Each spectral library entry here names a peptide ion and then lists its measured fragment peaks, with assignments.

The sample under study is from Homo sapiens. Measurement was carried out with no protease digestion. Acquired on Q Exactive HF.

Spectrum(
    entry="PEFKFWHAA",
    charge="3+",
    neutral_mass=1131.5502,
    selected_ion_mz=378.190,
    peaks=[(84.045, 11, "imm E-H2O"), (84.082, 33, "imm K-NH3"), (85.066, 4), (86.097, 84), (90.056, 7, "y1"), (101.992, 3), (102.056, 4, "imm E"), (110.072, 33, "imm H"), (116.071, 4), (120.081, 51, "imm F"), (121.330, 4), (129.103, 100), (130.065, 5), (132.102, 17), (158.118, 6), (159.092, 6, "imm W"), (161.092, 22, "y2"), (187.086, 4), (199.108, 35, "a2"), (217.063, 4), (219.150, 14), (222.103, 4), (227.103, 39, "b2"), (230.799, 4), (231.114, 8), (231.149, 4), (235.108, 9), (238.032, 4), (239.152, 4), (246.164, 4), (249.124, 9), (261.965, 4), (262.287, 5), (268.566, 4), (298.151, 26, "y3"), (307.121, 4), (315.498, 19), (324.146, 25), (324.831, 5), (345.202, 5), (368.210, 4), (374.173, 7, "b3"), (395.183, 6, "int WHA"), (406.702, 5), (415.713, 6), (428.531, 4), (429.209, 8), (450.231, 6), (453.739, 7, "y7(2+)"), (463.737, 4), (464.727, 5), (471.215, 22, "int FWH"), (473.245, 7), (484.234, 6, "y4"), (534.265, 5), (557.332, 7), (631.302, 11, "y5"), (641.614, 5), (746.374, 12), (793.685, 6), (829.415, 45), (875.423, 9), (972.472, 13, "b7"), (1087.179, 7)]
)
Match probability: 0.99